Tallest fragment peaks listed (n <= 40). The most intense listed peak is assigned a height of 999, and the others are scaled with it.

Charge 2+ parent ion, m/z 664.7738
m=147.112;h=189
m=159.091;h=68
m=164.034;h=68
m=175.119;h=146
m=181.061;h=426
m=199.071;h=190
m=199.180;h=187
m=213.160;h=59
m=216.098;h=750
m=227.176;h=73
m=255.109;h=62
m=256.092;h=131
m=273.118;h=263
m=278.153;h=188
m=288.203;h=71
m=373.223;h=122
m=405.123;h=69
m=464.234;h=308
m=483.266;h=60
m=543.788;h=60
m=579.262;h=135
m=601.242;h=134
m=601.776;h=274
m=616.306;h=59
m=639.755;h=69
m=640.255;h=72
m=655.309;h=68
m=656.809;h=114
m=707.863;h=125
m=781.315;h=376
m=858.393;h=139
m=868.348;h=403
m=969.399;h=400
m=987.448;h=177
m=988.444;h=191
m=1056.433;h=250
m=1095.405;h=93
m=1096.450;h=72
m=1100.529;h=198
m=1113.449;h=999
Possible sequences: {"SQGSTSN[Deamidated]SDWMK": "95%"}
Chemical formula: C53H81N15O23S | Share of listed intensity explained: 61% | From protein: Microtubule-associated protein 1B (Map1b, P15205) | Protein positions: 336-347 | Residues the ladder does not order: S1-Q2, N7-S8
Matched peaks:
m=147.112;h=189 "y(1)"
m=159.091;h=68 "imm(W)"
m=164.034;h=68 "n/a"
m=175.119;h=146 "n/a"
m=181.061;h=426 "n/a"
m=199.071;h=190 "b(2)-NH3"
m=199.180;h=187 "n/a"
m=213.160;h=59 "n/a"
m=216.098;h=750 "b(2)"
m=227.176;h=73 "n/a"
m=255.109;h=62 "b(3)-H2O"
m=256.092;h=131 "b(3)-NH3"
m=273.118;h=263 "b(3)"
m=278.153;h=188 "y(2)"
m=288.203;h=71 "n/a"
m=373.223;h=122 "n/a"
m=405.123;h=69 "int SN[Deamidated]SD"
m=464.234;h=308 "y(3)"
m=483.266;h=60 "n/a"
m=543.788;h=60 "n/a"
m=579.262;h=135 "y(4)"
m=601.242;h=134 "n/a"
m=601.776;h=274 "n/a"
m=616.306;h=59 "n/a"
m=639.755;h=69 "n/a"
m=640.255;h=72 "n/a"
m=655.309;h=68 "n/a"
m=656.809;h=114 "n/a"
m=707.863;h=125 "n/a"
m=781.315;h=376 "y(6)"
m=858.393;h=139 "n/a"
m=868.348;h=403 "y(7)"
m=969.399;h=400 "y(8)"
m=987.448;h=177 "n/a"
m=988.444;h=191 "n/a"
m=1056.433;h=250 "y(9)"
m=1095.405;h=93 "n/a"
m=1096.450;h=72 "n/a"
m=1100.529;h=198 "n/a"
m=1113.449;h=999 "y(10)"

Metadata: The sample under study is from Rattus norvegicus. Experimental condition: material: beta cell line (insulinoma cells); extract: anti-FLAG co-immunoprecipitate, on-bead tryptic digest. The sample was digested using trypsin. Recorded with HCD fragmentation (instrument: Q Exactive).